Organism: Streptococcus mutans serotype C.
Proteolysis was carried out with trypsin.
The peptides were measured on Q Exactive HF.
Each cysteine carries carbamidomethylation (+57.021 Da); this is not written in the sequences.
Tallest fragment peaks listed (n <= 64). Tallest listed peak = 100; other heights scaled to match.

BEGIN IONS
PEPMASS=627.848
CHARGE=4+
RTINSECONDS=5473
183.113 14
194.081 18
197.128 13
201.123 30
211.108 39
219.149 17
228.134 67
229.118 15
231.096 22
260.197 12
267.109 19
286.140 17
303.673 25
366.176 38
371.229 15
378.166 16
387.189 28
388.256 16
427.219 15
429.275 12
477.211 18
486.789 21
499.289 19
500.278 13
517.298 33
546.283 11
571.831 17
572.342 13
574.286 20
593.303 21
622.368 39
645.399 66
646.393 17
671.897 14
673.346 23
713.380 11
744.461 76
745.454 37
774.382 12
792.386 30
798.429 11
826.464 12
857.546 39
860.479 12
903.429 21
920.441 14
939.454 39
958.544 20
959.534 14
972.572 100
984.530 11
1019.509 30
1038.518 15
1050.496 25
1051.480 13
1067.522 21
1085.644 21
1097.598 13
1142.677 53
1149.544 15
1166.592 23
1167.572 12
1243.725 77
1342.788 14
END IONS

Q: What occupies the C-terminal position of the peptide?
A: K, lysine.

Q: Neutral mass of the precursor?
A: The value is 2507.363 Da, the product of (m/z − 1.00728) and 4.

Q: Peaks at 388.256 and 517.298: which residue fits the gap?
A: Observed difference: 129.042. Matching residue: glutamate (E). Residue mass: 129.043.

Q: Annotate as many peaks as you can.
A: 260.20 y2, 388.26 y3, 517.30 y4, 645.40 y5, 744.46 y6, 857.55 y7, 429.28 y7(2+), 972.57 y8, 486.79 y8(2+), 1085.64 y9, 1142.68 y10, 1243.73 y11, 622.37 y11(2+), 1342.79 y12, 671.90 y12(2+), 860.48 y15(2+), 958.54 y17(2+), 228.13 b2, 593.30 b5, 1019.51 b9, 1166.59 b10, 371.23 y3-17, 499.29 y4-18, 500.28 y4-17, 211.11 b2-17, 1149.54 b10-17, 183.11 internal VT-18, 197.13 internal PV, 201.12 internal VT, 229.12 internal VE, 231.10 internal TE, 267.11 internal EH, 286.14 internal GID, 366.18 internal VEH, 378.17 internal TEF, 387.19 internal TGID, 427.22 internal PVTE, 574.29 internal PVTEF

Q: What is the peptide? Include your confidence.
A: VQVEHPVTEFVTGIDIVKEQIK (0.99)

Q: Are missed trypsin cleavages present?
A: Cleavage did not occur after K18; the total is 1.